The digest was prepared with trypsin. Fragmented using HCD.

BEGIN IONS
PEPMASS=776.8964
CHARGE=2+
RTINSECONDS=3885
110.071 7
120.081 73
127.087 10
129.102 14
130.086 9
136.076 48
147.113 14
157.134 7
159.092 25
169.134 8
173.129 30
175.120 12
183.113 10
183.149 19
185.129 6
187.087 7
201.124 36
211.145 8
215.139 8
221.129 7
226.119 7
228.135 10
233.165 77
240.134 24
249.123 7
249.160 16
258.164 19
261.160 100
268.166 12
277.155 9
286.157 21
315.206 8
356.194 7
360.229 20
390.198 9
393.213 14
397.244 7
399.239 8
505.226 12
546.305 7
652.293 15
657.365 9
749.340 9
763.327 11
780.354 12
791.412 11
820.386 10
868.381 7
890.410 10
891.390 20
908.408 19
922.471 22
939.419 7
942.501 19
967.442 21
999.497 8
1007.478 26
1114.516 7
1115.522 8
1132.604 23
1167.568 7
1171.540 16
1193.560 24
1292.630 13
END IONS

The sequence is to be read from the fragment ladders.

At charge 2+, a precursor m/z of 776.8964 gives a neutral mass of 1551.778 Da.

y-ion ladder, read starting at the C-terminus, from H2O plus a proton (19.018):
y1 147.113: +128.095 = K
y3 390.198: +243.085 = perhaps D + Q, or E + N, or G + W (order unknown)
y4 505.226: +115.028 = D
y5 652.293: +147.067 = F
y6 780.354: +128.061 = Q
y7 908.408: +128.054 = Q
y8 1007.478: +99.070 = V
y9 1193.560: +186.082 = W
From the final y ion to the whole peptide (MH+): 359.23 = a stretch of undetermined residues

Start at 1.007 (a proton) and follow the b series from the N-terminus:
b2 261.160: +260.153 = perhaps F + L/I (order unknown)
b3 360.229: +99.069 = V
b4 546.305: +186.076 = W
b(n) 1292.630: +746.325 = a stretch of undetermined residues
MH+ - H2O - last b ion: 242.14 = perhaps E + L/I, or K + N (order unknown)

Joining the ladders at b 1292.630 and y 390.198: 129.04 = E
Joining the ladders at b 1292.630 and y 147.113: 114.05 = N

What the steps support is <260.153>VWVQQFDENK; they leave the rest open.

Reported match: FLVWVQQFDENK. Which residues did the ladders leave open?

Gap 260.153 -> FL (260.152)
Peptide mass: 1551.772 Da (calculated).

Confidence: 99%
Peak assignments:
261.160 → b2+
233.165 → a2+
120.081 → imm(F)
1007.478 → y8+
159.092 → imm(W)
1193.560 → y9+
286.157 → internal VW
891.390 → y7-NH3+
360.229 → b3+
908.408 → y7+
652.293 → y5+
147.113 → y1+
129.102 → y1-H2O+
1292.630 → b10+
780.354 → y6+
505.226 → y4+
763.327 → y6-NH3+
228.135 → internal VQ
890.410 → y7-H2O+
130.086 → y1-NH3+
390.198 → y3+
399.239 → internal LVW
356.194 → internal VQQ
546.305 → b4+